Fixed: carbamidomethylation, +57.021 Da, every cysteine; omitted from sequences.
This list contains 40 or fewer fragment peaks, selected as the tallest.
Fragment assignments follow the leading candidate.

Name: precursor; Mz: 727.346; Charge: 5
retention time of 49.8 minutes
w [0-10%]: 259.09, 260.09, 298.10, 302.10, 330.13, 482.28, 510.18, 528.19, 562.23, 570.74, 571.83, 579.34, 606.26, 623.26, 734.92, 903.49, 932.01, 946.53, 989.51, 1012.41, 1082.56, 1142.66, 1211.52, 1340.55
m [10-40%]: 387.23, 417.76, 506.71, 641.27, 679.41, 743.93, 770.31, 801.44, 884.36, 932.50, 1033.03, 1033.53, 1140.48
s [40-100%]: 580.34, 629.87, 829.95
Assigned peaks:
y4: 482.28
y5: 579.34
y7++: 417.76
y10++: 580.34
y10+++: 387.23
y11++: 629.87
y12++: 679.41
y13++: 743.93
y14++: 801.44
y15++: 829.95
y16++: 903.49
y17++: 932.01
y18++: 989.51
y19++: 1033.03
y20++: 1082.56
b2: 298.10
b4: 528.19
b5: 641.27
b6: 770.31
b7: 884.36
b8: 1012.41
b8++: 506.71
b9: 1140.48
b9++: 570.74
b10: 1211.52
b10++: 606.26
b11: 1340.55
y8-NH3: 946.53
y10-NH3++: 571.83
y13-H2O++: 734.92
b4-H2O: 510.18
b5-H2O: 623.26
b9-NH3++: 562.23
EE internal: 259.09
SDG internal: 260.09
GDE internal: 302.10
AEE internal: 330.13
y19++ M+1: 1033.53
Suggested sequence: HCETLENQQAEEVSDGFGDEVVPVEVRPGHIR
Certainty: 99%
Next best: none in contention
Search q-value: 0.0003 | Source protein: Coilin (COIL, Q8RWK8) | Location: 308-339 | Taxon: Arabidopsis thaliana | Observed mass: 3631.694 Da

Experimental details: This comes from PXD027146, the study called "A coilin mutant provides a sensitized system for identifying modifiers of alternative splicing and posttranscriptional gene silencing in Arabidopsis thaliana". The sample originates from Arabidopsis thaliana. The protein sample was treated with trypsin for digestion. The measurements used Q Exactive as the mass spectrometer and HCD for fragmentation.